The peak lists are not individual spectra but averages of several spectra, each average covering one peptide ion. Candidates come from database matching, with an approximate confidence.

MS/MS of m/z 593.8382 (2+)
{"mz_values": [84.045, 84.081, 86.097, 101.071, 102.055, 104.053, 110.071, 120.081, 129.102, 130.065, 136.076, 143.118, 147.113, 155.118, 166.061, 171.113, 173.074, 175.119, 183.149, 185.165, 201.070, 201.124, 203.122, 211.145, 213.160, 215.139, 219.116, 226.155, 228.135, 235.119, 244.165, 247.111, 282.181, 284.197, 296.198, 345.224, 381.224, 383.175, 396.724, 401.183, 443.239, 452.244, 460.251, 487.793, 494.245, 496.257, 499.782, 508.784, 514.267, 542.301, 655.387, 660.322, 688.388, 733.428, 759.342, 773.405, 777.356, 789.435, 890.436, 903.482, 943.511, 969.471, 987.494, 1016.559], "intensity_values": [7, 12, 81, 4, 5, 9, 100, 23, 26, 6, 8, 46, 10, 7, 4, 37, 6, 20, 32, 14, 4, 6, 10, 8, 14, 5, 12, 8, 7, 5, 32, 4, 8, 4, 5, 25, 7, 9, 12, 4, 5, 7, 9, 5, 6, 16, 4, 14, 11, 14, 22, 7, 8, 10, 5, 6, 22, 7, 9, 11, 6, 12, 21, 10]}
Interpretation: AVLNTGHLHPK (very strong, 99%)
Elemental formula: C53H87N17O14
Share of listed intensity explained: 53%
Bond coverage: 7 of 10
From protein: 4-aminobutyrate aminotransferase GabT (gabT, P22256)
Residues whose order the peaks leave open: A1-V2, G6-L8
Assignments:
147.113  y1
244.165  y2
381.224  y3
688.388  y6
789.435  y7
903.482  y8
452.244  y8++
1016.559  y9
508.784  y9++
171.113  b2
284.197  b3
943.511  b9
129.102  y1-H2O
226.155  y2-H2O
443.239  y8-H2O++
499.782  y9-H2O++
143.118  a2
185.165  int VL-CO
213.160  int VL
228.135  int LN
235.119  int HP
84.081  K-NH3 immonium
86.097  L/I immonium
110.071  H immonium

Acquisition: Source organism: Escherichia coli. Fragmented by HCD.